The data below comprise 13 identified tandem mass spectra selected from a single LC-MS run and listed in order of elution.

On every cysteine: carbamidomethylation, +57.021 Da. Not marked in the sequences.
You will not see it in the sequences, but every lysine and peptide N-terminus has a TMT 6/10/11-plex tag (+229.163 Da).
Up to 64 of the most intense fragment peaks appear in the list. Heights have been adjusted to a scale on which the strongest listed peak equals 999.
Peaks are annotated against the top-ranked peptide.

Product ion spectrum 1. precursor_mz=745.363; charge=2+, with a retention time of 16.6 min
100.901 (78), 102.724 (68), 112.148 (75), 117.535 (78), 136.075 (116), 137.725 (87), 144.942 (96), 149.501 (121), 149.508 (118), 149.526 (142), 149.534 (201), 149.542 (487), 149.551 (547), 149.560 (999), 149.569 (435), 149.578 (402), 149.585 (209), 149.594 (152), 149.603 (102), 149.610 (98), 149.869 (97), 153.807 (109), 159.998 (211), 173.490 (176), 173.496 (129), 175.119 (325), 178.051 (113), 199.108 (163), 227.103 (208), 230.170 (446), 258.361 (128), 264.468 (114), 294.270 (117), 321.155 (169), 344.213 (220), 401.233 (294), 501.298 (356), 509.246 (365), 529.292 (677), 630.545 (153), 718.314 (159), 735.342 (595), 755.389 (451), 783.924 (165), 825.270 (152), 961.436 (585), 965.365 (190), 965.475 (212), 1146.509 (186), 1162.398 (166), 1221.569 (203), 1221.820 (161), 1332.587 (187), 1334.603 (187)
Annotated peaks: 136.075 immonium Y; 175.119 y1; 230.170 tag ion; 321.155 y2-NH3; 344.213 b1; 401.233 b2; 501.298 a3; 509.246 y4; 529.292 b3; 718.314 y6-NH3; 735.342 y6; 755.389 b5; 961.436 y8; 1146.509 y10
Plausible peptides:
1) NGQPEPEGNYR [very high]
PTMs: only the fixed ones; Chemical formula: C60[13C]4H97N18[15N]O22; Bond coverage: 6 of 10; Order not fixed by the main ion series: P4-E5, P6-E7, G8-Y10

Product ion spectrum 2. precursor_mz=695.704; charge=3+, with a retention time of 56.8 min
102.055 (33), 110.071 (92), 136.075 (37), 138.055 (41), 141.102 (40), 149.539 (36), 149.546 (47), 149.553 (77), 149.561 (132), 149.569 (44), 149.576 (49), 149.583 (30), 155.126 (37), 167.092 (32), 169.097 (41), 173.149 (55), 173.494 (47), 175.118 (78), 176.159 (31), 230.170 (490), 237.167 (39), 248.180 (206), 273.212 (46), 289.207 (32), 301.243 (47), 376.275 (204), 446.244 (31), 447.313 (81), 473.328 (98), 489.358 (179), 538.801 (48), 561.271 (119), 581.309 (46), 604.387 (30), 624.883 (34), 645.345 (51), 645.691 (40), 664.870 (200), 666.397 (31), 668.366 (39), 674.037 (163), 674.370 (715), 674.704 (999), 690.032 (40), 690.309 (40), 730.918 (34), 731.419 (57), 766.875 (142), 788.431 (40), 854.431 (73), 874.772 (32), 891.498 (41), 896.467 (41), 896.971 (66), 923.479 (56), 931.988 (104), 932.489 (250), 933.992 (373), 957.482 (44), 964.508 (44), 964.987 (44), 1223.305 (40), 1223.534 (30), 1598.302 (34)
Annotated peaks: 102.055 immonium E; 230.170 tag ion; 289.207 a1; 376.275 y1; 446.244 b2; 489.358 y2; 561.271 b3; 604.387 y3; 624.883 y7++; 674.370 parent-CH4SO+++; 674.704 parent-CH4SO+++ isotope; 690.032 parent-NH3+++; 690.309 b4; 891.498 y6
Plausible peptides:
1) SEDEM(+15.99)KASEDLK [high]
PTMs: oxidation on M5; Chemical formula: C79[13C]12H152N17[15N]3O32S; Bond coverage: 8 of 11; Order not fixed by the main ion series: S1-E2, A7-E9

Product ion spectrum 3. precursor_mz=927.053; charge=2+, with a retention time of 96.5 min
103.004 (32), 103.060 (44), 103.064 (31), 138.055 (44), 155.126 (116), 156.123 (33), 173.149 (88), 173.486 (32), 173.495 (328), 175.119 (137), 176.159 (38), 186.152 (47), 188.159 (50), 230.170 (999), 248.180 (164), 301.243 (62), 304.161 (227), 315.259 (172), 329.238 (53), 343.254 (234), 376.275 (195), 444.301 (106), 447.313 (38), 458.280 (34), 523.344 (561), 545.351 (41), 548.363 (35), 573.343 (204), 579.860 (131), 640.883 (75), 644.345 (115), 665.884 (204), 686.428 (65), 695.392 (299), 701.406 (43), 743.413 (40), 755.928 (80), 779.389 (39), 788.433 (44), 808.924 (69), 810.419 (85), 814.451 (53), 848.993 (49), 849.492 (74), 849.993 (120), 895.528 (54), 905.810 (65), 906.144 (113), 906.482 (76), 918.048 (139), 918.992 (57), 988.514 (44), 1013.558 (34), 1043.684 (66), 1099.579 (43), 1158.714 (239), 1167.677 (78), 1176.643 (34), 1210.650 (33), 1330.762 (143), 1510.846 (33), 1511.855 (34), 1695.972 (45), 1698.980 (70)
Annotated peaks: 230.170 tag ion; 315.259 a1; 343.254 b1; 376.275 y1; 444.301 b2; 523.344 y2; 545.351 a3; 573.343 b3; 579.860 b6++; 640.883 y7++; 665.884 b8++; 686.428 b4; 695.392 y4; 755.928 y9++; 810.419 y5; 918.048 parent-H2O++; 1043.684 b5; 1158.714 b6; 1167.677 y6; 1330.762 b8; 1510.846 y9; 1511.855 y9 isotope
Plausible peptides:
1) ITEIKDGDFK [very high]
PTMs: only the fixed ones; Chemical formula: C76[13C]12H144N15[15N]3O24; Bond coverage: 8 of 9; Order not fixed by the main ion series: G7-D8

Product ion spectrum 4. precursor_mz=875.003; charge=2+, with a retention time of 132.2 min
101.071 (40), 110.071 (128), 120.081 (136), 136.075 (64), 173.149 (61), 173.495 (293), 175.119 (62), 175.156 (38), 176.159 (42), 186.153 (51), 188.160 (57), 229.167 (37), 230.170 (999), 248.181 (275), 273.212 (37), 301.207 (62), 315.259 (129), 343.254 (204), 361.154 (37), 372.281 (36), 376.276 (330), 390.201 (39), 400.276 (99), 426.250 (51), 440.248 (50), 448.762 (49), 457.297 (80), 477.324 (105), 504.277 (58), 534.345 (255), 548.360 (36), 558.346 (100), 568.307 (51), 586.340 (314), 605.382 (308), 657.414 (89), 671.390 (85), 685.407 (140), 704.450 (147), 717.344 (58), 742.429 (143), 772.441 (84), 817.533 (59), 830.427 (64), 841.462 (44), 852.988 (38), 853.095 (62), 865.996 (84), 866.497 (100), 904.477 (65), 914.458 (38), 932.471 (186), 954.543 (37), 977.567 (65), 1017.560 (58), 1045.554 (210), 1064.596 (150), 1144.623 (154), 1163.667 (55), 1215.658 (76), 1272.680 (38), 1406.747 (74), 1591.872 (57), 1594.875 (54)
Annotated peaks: 230.170 tag ion; 315.259 a1; 343.254 b1; 361.154 int SCL; 372.281 a2; 376.276 y1; 400.276 b2; 457.297 b3; 477.324 y2; 534.345 y3; 558.346 a4; 586.340 b4; 605.382 y4; 657.414 a5; 685.407 b5; 704.450 y5; 772.441 b6; 817.533 y6; 865.996 parent-H2O++; 866.497 parent-NH3++; 904.477 a7; 914.458 b7-H2O; 932.471 b7; 977.567 y7; 1017.560 a8; 1045.554 b8; 1064.596 y8; 1144.623 b9; 1163.667 y9; 1215.658 b10; 1272.680 b11; 1406.747 y12
Plausible peptides:
1) LGGEVSCLVAGTK [very high]
PTMs: only the fixed ones; Chemical formula: C70[13C]8H135N17[15N]2O23S; Bond coverage: 12 of 12; Order not fixed by the main ion series: none

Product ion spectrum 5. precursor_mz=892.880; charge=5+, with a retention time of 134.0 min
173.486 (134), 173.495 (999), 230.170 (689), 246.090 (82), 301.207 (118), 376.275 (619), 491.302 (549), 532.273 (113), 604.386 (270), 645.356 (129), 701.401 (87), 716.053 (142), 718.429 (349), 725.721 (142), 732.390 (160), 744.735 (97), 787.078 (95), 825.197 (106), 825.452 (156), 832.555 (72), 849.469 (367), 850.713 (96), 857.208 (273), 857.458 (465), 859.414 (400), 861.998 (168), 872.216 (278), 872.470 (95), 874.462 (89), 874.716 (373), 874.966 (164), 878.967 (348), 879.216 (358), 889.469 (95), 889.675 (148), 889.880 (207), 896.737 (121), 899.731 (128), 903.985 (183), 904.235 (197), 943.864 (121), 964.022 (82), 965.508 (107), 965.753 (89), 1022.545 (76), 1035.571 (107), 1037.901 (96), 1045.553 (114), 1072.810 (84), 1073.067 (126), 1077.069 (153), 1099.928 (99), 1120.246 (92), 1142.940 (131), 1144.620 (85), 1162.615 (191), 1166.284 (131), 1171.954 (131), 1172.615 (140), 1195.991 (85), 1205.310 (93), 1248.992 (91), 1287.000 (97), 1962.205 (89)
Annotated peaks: 230.170 tag ion; 301.207 b1; 376.275 y1; 491.302 y2; 532.273 b3; 604.386 y3; 645.356 b4; 701.401 y4-NH3; 718.429 y4; 732.390 b5; 849.469 y5; 859.414 b14++; 889.469 parent-NH3^5; 889.675 parent-NH3^5 isotope; 889.880 parent-NH3^5 2nd isotope; 1035.571 y7; 1045.553 b8
Plausible peptides:
1) ACALSIAESCRPGDKVPSIKPNAGEESVMNLDK [high]
PTMs: only the fixed ones; Chemical formula: C179[13C]16H327N47[15N]4O60S3; Bond coverage: 12 of 32; Order not fixed by the main ion series: C2-A3, I6-E8, S9-D14, K15-E26, S27-V28

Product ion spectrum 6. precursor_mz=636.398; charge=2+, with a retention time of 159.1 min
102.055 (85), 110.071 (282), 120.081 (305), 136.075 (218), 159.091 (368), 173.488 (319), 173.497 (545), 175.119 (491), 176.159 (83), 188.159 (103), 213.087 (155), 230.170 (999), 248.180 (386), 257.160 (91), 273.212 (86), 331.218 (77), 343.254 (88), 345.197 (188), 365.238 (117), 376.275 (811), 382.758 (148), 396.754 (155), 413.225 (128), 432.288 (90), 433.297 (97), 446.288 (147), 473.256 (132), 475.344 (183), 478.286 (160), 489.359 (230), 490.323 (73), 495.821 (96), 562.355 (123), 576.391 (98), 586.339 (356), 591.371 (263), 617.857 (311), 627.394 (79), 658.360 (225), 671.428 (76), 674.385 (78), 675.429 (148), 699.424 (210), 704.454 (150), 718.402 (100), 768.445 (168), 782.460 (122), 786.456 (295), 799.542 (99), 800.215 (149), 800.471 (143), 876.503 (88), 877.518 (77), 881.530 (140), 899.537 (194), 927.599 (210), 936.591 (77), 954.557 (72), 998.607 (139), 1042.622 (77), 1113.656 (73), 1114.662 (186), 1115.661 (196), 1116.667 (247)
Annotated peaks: 175.119 y1; 230.170 tag ion; 257.160 y2-NH3; 345.197 b1; 473.256 b2; 586.339 b3; 627.394 parent-H2O++; 671.428 a4; 699.424 b4; 768.445 b5-H2O; 786.456 b5; 799.542 y7; 881.530 b6-H2O; 899.537 b6; 927.599 y8; 998.607 b7
Plausible peptides:
1) DQLLSLVVR [very high]
PTMs: only the fixed ones; Chemical formula: C54[13C]4H103N14[15N]O16; Bond coverage: 8 of 8; Order not fixed by the main ion series: none

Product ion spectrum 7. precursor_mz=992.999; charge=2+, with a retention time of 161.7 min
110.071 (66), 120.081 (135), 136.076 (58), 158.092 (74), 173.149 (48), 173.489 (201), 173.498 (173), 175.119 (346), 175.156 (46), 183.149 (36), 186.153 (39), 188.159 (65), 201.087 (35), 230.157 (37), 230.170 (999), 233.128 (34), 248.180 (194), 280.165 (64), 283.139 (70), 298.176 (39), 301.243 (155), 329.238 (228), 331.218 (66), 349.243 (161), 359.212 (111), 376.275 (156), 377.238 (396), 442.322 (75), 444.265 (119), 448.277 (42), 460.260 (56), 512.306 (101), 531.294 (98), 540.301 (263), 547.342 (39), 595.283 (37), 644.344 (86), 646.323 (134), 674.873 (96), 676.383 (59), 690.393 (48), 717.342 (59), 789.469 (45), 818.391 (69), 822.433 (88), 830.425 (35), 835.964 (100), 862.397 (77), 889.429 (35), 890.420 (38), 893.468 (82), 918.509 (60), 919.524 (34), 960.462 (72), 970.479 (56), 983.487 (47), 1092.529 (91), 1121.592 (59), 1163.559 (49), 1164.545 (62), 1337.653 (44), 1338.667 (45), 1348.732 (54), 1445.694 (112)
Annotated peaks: 120.081 immonium F; 136.076 immonium Y; 158.092 y1-NH3; 175.119 y1; 230.170 tag ion; 280.165 int PSL-H2O; 283.139 int PGQ; 298.176 int PSL; 349.243 a1; 377.238 b1; 512.306 a2; 540.301 b2; 595.283 y5; 822.433 b5; 893.468 b6; 1092.529 y10; 1163.559 y11; 1445.694 y14
Plausible peptides:
1) FYPGQAPSLAESFADR [high]
PTMs: only the fixed ones; Chemical formula: C88[13C]4H134N21[15N]O27; Bond coverage: 6 of 15; Order not fixed by the main ion series: P3-Q5, P7-E11, S12-D15
Probably mixed in: ETADTDTAEQVIASFR, charge 2, m/z 992.00; its peaks: 460.260 b2; 531.294 b3; 646.323 b4; 862.397 b6; 1121.592 y10

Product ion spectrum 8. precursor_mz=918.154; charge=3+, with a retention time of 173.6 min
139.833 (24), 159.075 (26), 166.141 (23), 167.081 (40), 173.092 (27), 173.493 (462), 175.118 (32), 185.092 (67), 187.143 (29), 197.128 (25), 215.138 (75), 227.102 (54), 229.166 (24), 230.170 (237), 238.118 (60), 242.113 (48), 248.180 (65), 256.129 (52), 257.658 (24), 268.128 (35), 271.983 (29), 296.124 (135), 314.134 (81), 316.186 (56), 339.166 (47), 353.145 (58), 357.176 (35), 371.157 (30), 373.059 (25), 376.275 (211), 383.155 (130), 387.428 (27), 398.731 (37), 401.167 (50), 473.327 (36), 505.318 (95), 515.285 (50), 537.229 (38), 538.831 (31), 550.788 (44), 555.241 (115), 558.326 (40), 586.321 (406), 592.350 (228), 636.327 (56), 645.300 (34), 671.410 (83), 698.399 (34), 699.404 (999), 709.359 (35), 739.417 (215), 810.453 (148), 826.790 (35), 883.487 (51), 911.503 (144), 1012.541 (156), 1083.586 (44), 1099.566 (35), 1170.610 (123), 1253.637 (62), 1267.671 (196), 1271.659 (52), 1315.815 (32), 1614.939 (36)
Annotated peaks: 159.075 int SA; 167.081 int PS-H2O; 173.092 int AT; 185.092 int PS; 187.143 int TL-CO; 197.128 int TL-H2O; 215.138 int TL; 230.170 tag ion; 238.118 int PSA-H2O; 256.129 int PSA; 296.124 int PSE-H2O; 314.134 int PSE; 316.186 int TLT; 357.176 int TPSA; 376.275 y1; 401.167 int PSES; 505.318 y2; 515.285 b3; 558.326 a4; 586.321 b4; 592.350 y3; 671.410 a5; 699.404 b5; 739.417 y4; 810.453 y5; 883.487 b7; 911.503 y6; 1012.541 b8; 1083.586 y8; 1099.566 b9; 1170.610 b10; 1253.637 b11-H2O; 1267.671 y10; 1271.659 b11
Plausible peptides:
1) GPMALPSESATLTPSATTAFSEK [very high]
PTMs: only the fixed ones; Chemical formula: C115[13C]8H200N26[15N]2O40S; Bond coverage: 16 of 22; Order not fixed by the main ion series: G1-M3, P6-S7, L12-T13, P14-S15, A16-T17

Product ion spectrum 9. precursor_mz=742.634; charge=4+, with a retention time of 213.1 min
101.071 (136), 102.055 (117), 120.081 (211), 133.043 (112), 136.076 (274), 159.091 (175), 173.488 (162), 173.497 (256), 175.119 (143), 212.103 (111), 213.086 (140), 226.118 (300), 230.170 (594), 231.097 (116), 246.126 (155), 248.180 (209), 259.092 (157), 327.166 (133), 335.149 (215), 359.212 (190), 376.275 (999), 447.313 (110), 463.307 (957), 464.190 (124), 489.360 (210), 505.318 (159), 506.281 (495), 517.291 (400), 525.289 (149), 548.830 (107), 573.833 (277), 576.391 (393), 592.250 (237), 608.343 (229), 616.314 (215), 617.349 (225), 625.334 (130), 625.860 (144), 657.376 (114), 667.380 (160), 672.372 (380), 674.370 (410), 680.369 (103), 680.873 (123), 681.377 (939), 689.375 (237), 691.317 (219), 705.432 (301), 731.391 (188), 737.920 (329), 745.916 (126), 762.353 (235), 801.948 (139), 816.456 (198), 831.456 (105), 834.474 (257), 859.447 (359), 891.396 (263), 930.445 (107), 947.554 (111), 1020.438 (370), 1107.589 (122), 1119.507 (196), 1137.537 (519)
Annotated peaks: 101.071 immonium Q; 102.055 immonium E; 120.081 immonium F; 133.043 immonium C(cam); 136.076 immonium Y; 226.118 int PAG; 230.170 tag ion; 327.166 int PQT; 359.212 b1; 376.275 y1; 463.307 y2; 506.281 b2; 576.391 y3; 616.314 y21++++; 674.370 b4; 680.369 y10-NH3++; 680.873 y10-NH3++ isotope; 705.432 y4; 731.391 b5; 831.456 a6; 834.474 y5; 859.447 b6; 947.554 y6; 1107.589 y7; 1137.537 b8
Plausible peptides:
1) EFPAGQYDPQTGAGLVCIEELSK [very high]
PTMs: only the fixed ones; Chemical formula: C126[13C]8H209N29[15N]2O42S; Bond coverage: 13 of 22; Order not fixed by the main ion series: P3-A4, Y7-D8, P9-V16

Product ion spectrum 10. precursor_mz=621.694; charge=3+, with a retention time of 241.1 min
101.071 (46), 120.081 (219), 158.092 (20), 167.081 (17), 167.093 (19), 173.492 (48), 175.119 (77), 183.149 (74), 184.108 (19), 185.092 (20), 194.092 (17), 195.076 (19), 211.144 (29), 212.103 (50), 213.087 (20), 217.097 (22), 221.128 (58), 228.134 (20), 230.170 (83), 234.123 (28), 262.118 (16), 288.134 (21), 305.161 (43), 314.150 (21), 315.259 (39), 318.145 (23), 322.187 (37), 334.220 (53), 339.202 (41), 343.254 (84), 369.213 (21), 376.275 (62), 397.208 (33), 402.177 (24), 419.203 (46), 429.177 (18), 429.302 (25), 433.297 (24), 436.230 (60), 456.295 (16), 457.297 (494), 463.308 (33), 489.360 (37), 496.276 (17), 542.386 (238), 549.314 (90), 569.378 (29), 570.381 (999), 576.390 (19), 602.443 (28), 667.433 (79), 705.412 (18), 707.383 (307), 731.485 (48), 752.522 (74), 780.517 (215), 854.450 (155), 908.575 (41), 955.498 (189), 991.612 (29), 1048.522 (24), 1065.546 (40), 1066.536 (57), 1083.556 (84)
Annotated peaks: 101.071 immonium Q; 120.081 immonium F; 158.092 y1-NH3; 175.119 y1; 183.149 int LP-CO; 211.144 int LP; 228.134 int NL; 230.170 tag ion; 234.123 int NF-CO; 262.118 int NF; 305.161 y2-NH3; 315.259 a1; 322.187 y2; 339.202 int PIQ; 343.254 b1; 419.203 y3-NH3; 429.302 a2; 436.230 y3; 457.297 b2; 542.386 a3; 549.314 y4; 570.381 b3; 667.433 b4; 707.383 y6; 752.522 a5; 780.517 b5; 854.450 y7; 908.575 b6; 955.498 y8; 991.612 b7-H2O; 1065.546 y9-H2O; 1066.536 y9-NH3; 1083.556 y9
Plausible peptides:
1) INLPIQTFSALNFR [very high]
PTMs: only the fixed ones; Chemical formula: C84[13C]4H140N21[15N]O22; Bond coverage: 12 of 13; Order not fixed by the main ion series: S9-A10

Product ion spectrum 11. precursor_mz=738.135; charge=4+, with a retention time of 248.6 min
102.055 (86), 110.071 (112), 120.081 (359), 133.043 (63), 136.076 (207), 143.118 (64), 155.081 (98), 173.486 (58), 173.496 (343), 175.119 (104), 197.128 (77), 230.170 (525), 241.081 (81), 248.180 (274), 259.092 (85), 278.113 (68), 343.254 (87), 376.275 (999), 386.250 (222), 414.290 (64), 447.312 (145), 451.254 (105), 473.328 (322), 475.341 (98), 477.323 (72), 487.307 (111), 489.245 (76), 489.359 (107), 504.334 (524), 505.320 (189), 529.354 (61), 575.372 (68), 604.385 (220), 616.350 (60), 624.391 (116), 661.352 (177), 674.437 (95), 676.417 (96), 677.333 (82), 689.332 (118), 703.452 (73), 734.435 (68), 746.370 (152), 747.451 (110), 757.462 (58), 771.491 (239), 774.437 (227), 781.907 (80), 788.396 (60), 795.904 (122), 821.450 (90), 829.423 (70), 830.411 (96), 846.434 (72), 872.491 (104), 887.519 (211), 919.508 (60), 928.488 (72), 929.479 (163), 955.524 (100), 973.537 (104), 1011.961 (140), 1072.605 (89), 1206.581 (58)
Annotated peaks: 102.055 immonium E; 133.043 immonium C(cam); 230.170 tag ion; 376.275 y1; 386.250 y5++; 414.290 b2; 487.307 y2-NH3; 504.334 y2; 661.352 b4; 674.437 y4; 771.491 y5; 774.437 b5; 887.519 b6
Plausible peptides:
1) ALCSLICEEM(+15.99)NILGAEEPGIQK [high]
PTMs: oxidation on M10; Chemical formula: C120[13C]8H215N29[15N]2O41S3; Bond coverage: 8 of 21; Order not fixed by the main ion series: A1-L2, C3-S4, C7-E17, G19-I20

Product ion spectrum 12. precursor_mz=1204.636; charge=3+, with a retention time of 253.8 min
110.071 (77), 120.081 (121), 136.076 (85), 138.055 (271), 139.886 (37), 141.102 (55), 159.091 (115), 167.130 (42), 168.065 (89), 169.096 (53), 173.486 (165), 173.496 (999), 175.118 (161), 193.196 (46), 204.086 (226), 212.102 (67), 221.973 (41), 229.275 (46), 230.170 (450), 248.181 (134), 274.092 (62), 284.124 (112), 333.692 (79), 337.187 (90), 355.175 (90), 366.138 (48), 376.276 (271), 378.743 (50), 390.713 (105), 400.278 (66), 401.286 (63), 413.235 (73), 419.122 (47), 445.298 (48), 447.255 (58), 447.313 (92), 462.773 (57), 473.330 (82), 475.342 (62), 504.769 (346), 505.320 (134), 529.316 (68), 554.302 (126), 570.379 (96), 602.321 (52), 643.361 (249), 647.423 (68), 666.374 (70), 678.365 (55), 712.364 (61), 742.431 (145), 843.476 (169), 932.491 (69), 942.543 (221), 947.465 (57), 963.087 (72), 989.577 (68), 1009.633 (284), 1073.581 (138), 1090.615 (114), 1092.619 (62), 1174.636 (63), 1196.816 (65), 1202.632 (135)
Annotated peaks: 120.081 immonium F; 159.091 immonium W; 230.170 tag ion; 337.187 int PAPA; 355.175 int PAW; 376.276 y1; 400.278 b2; 419.122 int ECE; 473.330 y2; 505.320 y7++; 570.379 y3; 643.361 b4; 742.431 b5; 843.476 b6; 942.543 b7; 1009.633 y7; 1073.581 b8; 1174.636 a9; 1202.632 b9
Plausible peptides:
1) GLQDVTVMEPAPAWFECELSIPSVRPPK [high]
PTMs: only the fixed ones; Chemical formula: C158[13C]8H261N37[15N]2O46S2; Bond coverage: 11 of 27; Order not fixed by the main ion series: G1-L2, Q3-D4, P10-I21, P22-R25

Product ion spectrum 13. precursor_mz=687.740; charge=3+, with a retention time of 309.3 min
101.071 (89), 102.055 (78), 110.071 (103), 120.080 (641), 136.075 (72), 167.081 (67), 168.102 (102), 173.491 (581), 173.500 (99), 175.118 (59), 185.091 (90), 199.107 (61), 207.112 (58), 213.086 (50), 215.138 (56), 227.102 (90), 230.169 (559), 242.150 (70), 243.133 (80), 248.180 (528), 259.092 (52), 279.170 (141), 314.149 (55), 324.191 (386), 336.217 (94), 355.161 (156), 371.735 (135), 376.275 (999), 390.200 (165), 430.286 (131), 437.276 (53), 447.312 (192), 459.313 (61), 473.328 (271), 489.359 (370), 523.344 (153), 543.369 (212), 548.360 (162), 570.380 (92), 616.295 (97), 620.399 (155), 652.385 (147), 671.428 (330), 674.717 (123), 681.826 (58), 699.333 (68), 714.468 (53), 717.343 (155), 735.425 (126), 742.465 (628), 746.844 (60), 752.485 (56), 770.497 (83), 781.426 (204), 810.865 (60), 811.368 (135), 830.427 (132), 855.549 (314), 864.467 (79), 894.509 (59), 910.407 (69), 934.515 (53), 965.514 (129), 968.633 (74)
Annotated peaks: 101.071 immonium Q; 102.055 immonium E; 230.169 tag ion; 376.275 y1; 430.286 b2; 489.359 y2; 543.369 b3; 620.399 y3; 671.428 b4; 714.468 a5; 735.425 y4; 742.465 b5; 855.549 b6; 864.467 y5; 965.514 y6; 968.633 b7
Plausible peptides:
1) SLLQAILQTEDMLK [very high]
PTMs: only the fixed ones; Chemical formula: C86[13C]8H163N19[15N]2O27S; Bond coverage: 12 of 13; Order not fixed by the main ion series: S1-L2

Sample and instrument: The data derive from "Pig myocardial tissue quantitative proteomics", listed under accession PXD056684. The specimen is from Sus scrofa domesticus. The sample: strain: Large White; material: myocardial tissue. Proteolytic enzyme: trypsin. Run on Orbitrap Fusion, fragmented with HCD.